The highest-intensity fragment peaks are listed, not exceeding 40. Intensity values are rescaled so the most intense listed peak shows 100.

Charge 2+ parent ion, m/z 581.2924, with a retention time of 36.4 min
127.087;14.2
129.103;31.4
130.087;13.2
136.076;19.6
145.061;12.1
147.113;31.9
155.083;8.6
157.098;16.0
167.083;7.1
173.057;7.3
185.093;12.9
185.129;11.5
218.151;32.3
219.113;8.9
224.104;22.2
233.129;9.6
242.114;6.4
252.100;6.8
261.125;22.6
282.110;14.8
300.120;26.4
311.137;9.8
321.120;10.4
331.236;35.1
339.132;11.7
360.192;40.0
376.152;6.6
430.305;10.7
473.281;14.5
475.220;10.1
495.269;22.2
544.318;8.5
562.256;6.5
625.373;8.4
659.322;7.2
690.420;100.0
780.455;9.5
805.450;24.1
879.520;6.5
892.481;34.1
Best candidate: DGPSDPYVLAK
Posterior probability: 99%
Close rivals: none in contention
Error: -1.0 ppm
Matched intensity: 87%
Backbone bonds with an ion: 8 of 10
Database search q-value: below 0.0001
Measured neutral mass: 1160.570 Da
Peak labels: {"127.087": "int. GP-CO", "129.103": "y1-H2O", "130.087": "y1-NH3", "136.076": "immonium Y", "145.061": "a2", "147.113": "y1", "155.083": "int. GP", "157.098": "int. PS-CO", "167.083": "int. PS-H2O", "173.057": "b2", "185.093": "int. PS", "185.129": "int. LA", "218.151": "y2", "233.129": "int. PY-CO", "242.114": "a3", "252.100": "b3-H2O", "261.125": "int. PY", "282.110": "int. PSD-H2O", "300.120": "int. PSD", "331.236": "y3", "339.132": "b4-H2O", "360.192": "int. PYV", "376.152": "int. DPY", "430.305": "y4", "473.281": "int. PYVL", "475.220": "int. DPYV", "495.269": "y9 2+", "544.318": "int. PYVLA", "690.420": "y6", "805.450": "y7", "892.481": "y8"}

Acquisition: Digestion of the proteins employed trypsin. Fragmentation used: HCD.